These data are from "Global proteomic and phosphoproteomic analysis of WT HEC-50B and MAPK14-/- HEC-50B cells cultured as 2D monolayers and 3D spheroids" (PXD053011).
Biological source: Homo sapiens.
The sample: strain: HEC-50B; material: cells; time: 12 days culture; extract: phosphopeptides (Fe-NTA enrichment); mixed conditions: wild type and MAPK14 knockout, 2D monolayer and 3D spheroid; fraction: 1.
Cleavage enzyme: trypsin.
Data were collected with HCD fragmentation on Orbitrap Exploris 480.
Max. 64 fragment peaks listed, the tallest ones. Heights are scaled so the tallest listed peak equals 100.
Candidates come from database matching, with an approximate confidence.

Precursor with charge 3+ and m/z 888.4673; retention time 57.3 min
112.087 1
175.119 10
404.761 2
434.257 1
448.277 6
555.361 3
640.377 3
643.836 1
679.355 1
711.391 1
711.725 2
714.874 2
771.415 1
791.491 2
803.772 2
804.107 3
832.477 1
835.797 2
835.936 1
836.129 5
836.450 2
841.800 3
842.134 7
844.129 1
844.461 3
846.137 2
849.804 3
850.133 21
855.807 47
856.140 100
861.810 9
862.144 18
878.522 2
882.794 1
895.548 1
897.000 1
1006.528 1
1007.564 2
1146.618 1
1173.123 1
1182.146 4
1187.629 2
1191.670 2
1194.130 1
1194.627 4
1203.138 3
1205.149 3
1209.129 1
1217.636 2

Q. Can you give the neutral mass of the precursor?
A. Mass (neutral) 2662.380 Da, computed as (m/z − 1.00728) × 3.

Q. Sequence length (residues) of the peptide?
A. It has 21 residues.

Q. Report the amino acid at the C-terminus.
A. R, arginine.

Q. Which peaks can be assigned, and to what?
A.
y_1: 175.119
y_5: 555.361
y_7(2+): 404.761
y_8: 895.548
y_8(2+): 448.277
y_12(2+): 640.377
y_16(2+): 832.477
y_17(2+): 897.000
b_1: 434.257
y_7-17: 791.491
y_8-17: 878.522
y_9-17: 1007.564
b_9-98(2+): 643.836
b_10-98(2+): 679.355
b_11-98(2+): 714.874
b_12-98(2+): 771.415
b_13-98(2+): 835.936
b_19-98(2+): 1146.618
parent-98(3+): 855.807
parent-17(3+): 882.794
imm R-17: 112.087
parent-98(3+) isotope: 856.140

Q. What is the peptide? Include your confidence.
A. (+304.21)-ENS(+79.97)REALAEAALESPRPALVR
Certainty: 99%

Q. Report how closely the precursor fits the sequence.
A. From the calculated m/z, 888.4661, an error of +1.4 ppm follows.

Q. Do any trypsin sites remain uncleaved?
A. 1 found, after R4.

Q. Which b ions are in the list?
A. b1.